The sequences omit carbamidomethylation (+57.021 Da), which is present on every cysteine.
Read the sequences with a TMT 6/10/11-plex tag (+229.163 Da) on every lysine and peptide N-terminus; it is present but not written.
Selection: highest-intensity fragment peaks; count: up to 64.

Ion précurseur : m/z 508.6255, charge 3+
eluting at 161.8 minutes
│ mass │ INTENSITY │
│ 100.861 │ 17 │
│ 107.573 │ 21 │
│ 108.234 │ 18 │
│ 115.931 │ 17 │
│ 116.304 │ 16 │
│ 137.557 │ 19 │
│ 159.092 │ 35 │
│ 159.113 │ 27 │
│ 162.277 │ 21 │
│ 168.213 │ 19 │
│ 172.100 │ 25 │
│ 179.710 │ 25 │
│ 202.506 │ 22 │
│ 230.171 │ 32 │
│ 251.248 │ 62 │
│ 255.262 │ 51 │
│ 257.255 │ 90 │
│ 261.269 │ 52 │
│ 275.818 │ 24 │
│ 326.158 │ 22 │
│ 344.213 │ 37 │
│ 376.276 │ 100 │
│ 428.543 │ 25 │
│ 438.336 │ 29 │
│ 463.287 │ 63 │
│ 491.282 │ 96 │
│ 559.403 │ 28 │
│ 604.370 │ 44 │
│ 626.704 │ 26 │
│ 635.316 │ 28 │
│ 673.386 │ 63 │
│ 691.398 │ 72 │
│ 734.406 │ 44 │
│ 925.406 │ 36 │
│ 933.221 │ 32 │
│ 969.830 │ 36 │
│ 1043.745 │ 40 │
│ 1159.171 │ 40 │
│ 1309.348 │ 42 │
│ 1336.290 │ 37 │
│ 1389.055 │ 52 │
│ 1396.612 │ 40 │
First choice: NFLSVGDWK
How sure: 0.99
Theoretical neutral mass: 1522.8550 Da
Precursor mass error: -0.2 ppm
Backbone bonds with an ion: 6 of 8
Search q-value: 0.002
Source protein: Dynein intermediate chain 2, axonemal (MGAL_10B003073, A0A8B6HJV7)
Precursor neutral mass: 1522.855 Da
Order taken from the database: G6-W8
Explained peaks: 159.092 is immonium W, 230.171 is cleaved tag, 344.213 is b1, 376.276 is y1, 463.287 is a2, 491.282 is b2, 604.370 is b3, 673.386 is b4-H2O, 691.398 is b4, 734.406 is y4

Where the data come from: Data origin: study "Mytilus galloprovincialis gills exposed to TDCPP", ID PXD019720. Taxon: Mytilus galloprovincialis. Recorded for this sample: run type: fraction series; material: gills; mixed conditions: control, solvent control (acetone) and TDCPP 10 µg/L at 7 and 28 days; extract: high pH reversed-phase peptide fraction; fraction: fraction 7. The proteins had been digested by trypsin. The instrument in this experiment was LTQ Orbitrap Elite.